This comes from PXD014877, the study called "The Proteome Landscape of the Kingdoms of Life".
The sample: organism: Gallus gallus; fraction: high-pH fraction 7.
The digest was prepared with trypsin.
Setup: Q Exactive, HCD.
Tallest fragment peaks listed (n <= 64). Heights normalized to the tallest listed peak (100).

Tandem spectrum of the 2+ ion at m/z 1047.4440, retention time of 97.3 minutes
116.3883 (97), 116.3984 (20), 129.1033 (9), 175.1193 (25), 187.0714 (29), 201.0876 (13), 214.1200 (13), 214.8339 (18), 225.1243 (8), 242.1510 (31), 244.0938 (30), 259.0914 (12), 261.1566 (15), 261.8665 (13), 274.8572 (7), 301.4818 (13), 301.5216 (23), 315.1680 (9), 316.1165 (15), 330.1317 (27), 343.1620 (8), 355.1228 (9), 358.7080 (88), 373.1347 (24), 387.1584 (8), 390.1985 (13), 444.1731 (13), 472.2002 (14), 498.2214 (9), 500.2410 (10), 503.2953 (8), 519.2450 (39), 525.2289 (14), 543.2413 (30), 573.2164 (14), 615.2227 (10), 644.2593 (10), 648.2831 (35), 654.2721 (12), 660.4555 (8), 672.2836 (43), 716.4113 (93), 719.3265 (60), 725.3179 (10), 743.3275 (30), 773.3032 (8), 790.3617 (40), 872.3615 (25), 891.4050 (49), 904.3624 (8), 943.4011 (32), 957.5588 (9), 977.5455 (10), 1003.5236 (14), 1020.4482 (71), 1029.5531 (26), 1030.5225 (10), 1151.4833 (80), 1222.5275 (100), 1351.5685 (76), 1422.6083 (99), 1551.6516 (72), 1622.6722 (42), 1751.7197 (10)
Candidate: VGGEQ(deam)AEAEAMETAAEEENK (near certain)
Calculated mass: 2092.8743 Da | Precursor error: -0.4 ppm | Intensity explained: 66% | Backbone bonds with an ion: 16 of 19 | Protein match: Interleukin enhancer binding factor 3-like protein (ILF3, I3VQH4) | Location: 55-74 | Organism: Gallus gallus | Order taken from the database: V1-G3, N19-K20
Ions assigned: 129.1033 a2, 187.0714 GE internal, 201.0876 Q(deam)A internal, 214.1200 b3, 244.0938 EN internal, 259.0914 EQ(deam) internal, 261.1566 y2, 315.1680 a4, 316.1165 GEQ(deam) internal, 330.1317 EQ(deam)A internal, 343.1620 b4, 355.1228 EEN-H2O internal, 373.1347 EEN internal, 390.1985 y3, 472.2002 b5, 519.2450 y4, 525.2289 b6-H2O, 543.2413 b6, 648.2831 y5, 654.2721 b7-H2O, 672.2836 b7, 719.3265 y6, 725.3179 b8-H2O, 743.3275 b8, 790.3617 y7, 872.3615 b9, 891.4050 y8, 943.4011 b10, 1020.4482 y9, 1151.4833 y10, 1222.5275 y11, 1351.5685 y12, 1422.6083 y13, 1551.6516 y14, 1622.6722 y15, 1751.7197 y16